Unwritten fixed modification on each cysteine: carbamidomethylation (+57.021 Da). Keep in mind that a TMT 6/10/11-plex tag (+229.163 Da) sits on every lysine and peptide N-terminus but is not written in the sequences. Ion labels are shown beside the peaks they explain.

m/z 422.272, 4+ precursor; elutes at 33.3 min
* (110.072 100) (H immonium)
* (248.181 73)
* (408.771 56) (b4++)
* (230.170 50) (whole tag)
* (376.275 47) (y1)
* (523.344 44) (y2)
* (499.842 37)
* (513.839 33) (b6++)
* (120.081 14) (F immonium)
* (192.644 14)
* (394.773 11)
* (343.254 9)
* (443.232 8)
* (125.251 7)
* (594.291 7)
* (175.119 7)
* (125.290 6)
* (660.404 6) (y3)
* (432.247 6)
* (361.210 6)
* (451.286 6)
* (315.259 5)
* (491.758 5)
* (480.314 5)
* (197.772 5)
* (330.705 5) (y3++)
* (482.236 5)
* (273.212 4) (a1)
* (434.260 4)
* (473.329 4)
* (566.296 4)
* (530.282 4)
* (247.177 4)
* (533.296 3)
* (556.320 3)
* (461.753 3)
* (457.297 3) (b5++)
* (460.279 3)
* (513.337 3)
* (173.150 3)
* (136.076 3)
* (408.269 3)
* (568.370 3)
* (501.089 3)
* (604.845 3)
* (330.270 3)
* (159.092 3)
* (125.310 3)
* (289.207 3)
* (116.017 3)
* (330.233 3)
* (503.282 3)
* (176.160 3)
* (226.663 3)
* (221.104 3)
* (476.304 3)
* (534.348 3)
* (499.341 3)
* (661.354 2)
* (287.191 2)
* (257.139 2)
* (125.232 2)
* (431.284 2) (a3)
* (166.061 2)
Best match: ATGKPLHFK
Conf.: strong
Molecular formula: C71[13C]12H135N16[15N]3O17
Theoretical neutral mass: 1685.0597 Da
Backbone bonds with an ion: 5 of 8
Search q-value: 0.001
Source protein: Peptidyl-prolyl cis-trans isomerase D (PPID, A0A8C5AMU5)
Neutral mass: 1685.059 Da

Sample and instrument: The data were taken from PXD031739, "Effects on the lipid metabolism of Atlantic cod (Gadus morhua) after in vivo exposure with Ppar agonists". Sample species: Gadus morhua. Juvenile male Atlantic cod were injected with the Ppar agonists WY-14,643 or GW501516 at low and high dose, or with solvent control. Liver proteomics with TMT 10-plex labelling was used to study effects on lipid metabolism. The sample: material: liver. Protein cleavage by trypsin. Instrument: Q Exactive, HCD.